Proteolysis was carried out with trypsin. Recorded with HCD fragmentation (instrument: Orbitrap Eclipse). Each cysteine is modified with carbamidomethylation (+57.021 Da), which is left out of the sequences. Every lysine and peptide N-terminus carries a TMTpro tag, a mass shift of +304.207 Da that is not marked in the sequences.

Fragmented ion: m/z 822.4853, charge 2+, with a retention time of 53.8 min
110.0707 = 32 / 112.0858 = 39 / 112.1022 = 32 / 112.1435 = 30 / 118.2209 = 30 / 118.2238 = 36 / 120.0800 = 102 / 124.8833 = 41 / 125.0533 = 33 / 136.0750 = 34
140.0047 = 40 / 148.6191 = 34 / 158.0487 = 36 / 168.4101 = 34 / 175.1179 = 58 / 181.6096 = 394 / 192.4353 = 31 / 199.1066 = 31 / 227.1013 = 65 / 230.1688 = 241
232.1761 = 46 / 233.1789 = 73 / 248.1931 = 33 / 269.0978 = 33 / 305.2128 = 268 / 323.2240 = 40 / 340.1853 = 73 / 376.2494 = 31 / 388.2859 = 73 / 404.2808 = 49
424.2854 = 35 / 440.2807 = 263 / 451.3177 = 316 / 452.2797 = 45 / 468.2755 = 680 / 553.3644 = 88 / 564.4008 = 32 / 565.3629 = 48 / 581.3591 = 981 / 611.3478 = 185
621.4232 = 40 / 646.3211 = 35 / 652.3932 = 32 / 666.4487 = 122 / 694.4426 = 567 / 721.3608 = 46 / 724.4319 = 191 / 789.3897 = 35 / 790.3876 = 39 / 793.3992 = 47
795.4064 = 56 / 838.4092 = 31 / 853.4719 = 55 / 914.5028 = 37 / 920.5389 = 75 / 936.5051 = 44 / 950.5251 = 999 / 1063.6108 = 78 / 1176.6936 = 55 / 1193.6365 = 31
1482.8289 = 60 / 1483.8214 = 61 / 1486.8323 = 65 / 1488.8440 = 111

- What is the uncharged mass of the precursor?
  1642.956 Da, found by subtracting 1.00728 from the m/z and multiplying the difference by 2.

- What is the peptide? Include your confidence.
  YLIPELCK, probability 0.99

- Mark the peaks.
  950.5251 is y5, 581.3591 is b2, 468.2755 is b1, 694.4426 is b3, 451.3177 is y1, 305.2128 is tag ion, 440.2807 is a1, 724.4319 is y3, 611.3478 is y2, 666.4487 is a3, 553.3644 is a2, 1063.6108 is y6, 920.5389 is b5, 340.1853 is internal-IPE, 227.1013 is internal-PE, 1176.6936 is y7, 853.4719 is y4, 136.0750 is Y immonium, 199.1066 is internal-PE-28

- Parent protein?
  Methylthioribulose-1-phosphate dehydratase (APIP, Q96GX9), residues 26 to 33.

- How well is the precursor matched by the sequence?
  Taking 822.4879 as the calculated m/z, the error equals -3.2 ppm.

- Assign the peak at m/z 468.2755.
  m/z 468.2755 is identified as b1, representing the first residue (Y), charge 1+.

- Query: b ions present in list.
  b1, b2, b3 and b5.